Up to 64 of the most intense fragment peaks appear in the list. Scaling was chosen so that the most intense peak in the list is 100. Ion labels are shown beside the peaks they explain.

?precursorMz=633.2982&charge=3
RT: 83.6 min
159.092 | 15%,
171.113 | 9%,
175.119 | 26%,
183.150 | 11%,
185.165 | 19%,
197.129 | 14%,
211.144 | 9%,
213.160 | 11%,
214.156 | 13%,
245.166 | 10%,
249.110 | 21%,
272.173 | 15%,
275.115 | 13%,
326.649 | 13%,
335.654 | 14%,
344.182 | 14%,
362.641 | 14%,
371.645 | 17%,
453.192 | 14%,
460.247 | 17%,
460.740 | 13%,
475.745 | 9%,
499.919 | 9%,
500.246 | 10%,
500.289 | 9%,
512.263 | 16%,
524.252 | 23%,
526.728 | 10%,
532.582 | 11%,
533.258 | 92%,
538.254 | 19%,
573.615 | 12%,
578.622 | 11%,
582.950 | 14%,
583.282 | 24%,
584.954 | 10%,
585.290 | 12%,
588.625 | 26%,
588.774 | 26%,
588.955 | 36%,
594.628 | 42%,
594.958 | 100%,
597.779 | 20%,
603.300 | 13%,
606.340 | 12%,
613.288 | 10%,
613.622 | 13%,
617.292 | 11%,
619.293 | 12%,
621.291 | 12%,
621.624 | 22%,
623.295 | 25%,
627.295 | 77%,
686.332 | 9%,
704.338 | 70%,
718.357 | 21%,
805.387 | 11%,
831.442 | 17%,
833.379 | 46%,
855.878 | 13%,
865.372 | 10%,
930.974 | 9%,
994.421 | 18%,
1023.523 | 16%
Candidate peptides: not identified

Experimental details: The sample analysed here came from Chlamydomonas reinhardtii. Proteins were digested with trypsin. Spectrometer: Orbitrap Exploris 480.